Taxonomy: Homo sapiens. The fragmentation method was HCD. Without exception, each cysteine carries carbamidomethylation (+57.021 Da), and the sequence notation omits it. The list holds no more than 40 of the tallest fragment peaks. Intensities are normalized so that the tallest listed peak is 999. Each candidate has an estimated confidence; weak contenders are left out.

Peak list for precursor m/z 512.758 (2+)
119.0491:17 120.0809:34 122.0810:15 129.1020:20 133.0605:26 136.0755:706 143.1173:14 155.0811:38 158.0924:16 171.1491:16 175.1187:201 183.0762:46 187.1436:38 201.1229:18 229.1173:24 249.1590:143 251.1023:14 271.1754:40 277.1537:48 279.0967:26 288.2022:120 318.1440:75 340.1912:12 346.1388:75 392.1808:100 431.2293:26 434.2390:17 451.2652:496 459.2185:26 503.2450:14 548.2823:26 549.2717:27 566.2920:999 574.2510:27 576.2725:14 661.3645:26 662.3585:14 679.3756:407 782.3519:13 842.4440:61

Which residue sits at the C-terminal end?
Arginine (R)

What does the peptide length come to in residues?
8 residues in total.

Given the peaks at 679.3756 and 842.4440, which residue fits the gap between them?
Observed difference: 163.0684. Matching residue: tyrosine (Y). Residue mass: 163.0633.

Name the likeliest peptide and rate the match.
(pyro)-QAYLDYLR
Estimated probability: 0.99
Alternative assignments: n/a

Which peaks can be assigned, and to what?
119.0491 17 n/a
120.0809 34 n/a
122.0810 15 n/a
129.1020 20 n/a
133.0605 26 n/a
136.0755 706 Imm-Y
143.1173 14 n/a
155.0811 38 a2
158.0924 16 y1-NH3
171.1491 16 n/a
175.1187 201 y1
183.0762 46 b2
187.1436 38 n/a
201.1229 18 internal LD-CO
229.1173 24 internal LD
249.1590 143 internal YL-CO
251.1023 14 internal DY-CO
271.1754 40 y2-NH3
277.1537 48 internal YL
279.0967 26 internal DY
288.2022 120 y2
318.1440 75 a3
340.1912 12 y5++
346.1388 75 b3
392.1808 100 internal YLD
431.2293 26 a4
434.2390 17 y3-NH3
451.2652 496 y3
459.2185 26 b4
503.2450 14 n/a
548.2823 26 y4-H2O
549.2717 27 n/a
566.2920 999 y4
574.2510 27 b5
576.2725 14 n/a
661.3645 26 y5-H2O
662.3585 14 n/a
679.3756 407 y5
782.3519 13 n/a
842.4440 61 y6

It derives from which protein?
Spliceosome associated factor 3, U4/U6 recycling protein (SART3, Q15020), residues 422 to 429.

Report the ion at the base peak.
Ion y4 is the peak at m/z 566.2920: the last 4 residues (DYLR), charge 1+.

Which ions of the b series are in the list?
b2, b3, b4 and b5.

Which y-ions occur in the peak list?
y1, y2, y3, y4, y5 and y6.